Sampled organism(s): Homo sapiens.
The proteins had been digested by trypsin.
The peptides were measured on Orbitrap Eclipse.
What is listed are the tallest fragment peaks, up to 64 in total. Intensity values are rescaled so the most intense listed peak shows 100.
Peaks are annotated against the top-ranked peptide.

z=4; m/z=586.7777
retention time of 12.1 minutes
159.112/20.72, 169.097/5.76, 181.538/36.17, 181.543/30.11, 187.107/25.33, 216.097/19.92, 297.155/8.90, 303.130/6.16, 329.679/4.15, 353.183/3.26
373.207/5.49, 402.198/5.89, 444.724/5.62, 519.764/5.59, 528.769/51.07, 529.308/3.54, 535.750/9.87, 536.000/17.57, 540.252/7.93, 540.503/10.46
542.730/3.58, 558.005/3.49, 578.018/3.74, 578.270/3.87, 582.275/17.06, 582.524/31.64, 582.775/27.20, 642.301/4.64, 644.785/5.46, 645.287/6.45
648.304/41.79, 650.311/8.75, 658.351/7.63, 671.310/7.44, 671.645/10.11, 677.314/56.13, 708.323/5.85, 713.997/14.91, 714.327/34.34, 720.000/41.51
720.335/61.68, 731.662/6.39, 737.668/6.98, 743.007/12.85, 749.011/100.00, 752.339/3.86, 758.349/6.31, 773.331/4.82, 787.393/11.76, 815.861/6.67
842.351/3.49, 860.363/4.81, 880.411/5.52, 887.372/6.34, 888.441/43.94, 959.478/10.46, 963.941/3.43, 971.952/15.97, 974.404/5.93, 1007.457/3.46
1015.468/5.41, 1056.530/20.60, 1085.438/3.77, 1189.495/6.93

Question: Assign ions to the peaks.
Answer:
mz,ion
749.01,y20+++
720.34,y19+++ iso1
677.31,y18+++
528.77,y9++
888.44,y7+
648.30,y17+++
720.00,y19+++
582.52,precursor-NH3++++
582.78,precursor-NH3++++ iso1
187.11,b2+
159.11,a2+
1056.53,y9+
216.10,SQ internal
582.28,precursor-H2O++++
971.95,y17++
787.39,y6+
959.48,y8+
540.50,y19++++ iso1
297.16,b3-H2O+
650.31,y11++
540.25,y19++++
658.35,y5+
815.86,y14++
645.29,b12++ iso1
758.35,y13++
303.13,SQS internal
402.20,b4+
169.10,b2-H2O+
444.72,y7++
519.76,y9-H2O++
373.21,y3+
644.79,b12++
1015.47,y18++
329.68,y5++
529.31,y4+

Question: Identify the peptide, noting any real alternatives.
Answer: VSQSPSKDSEENPATEERPEK
Confidence: 99%
Next best: nothing close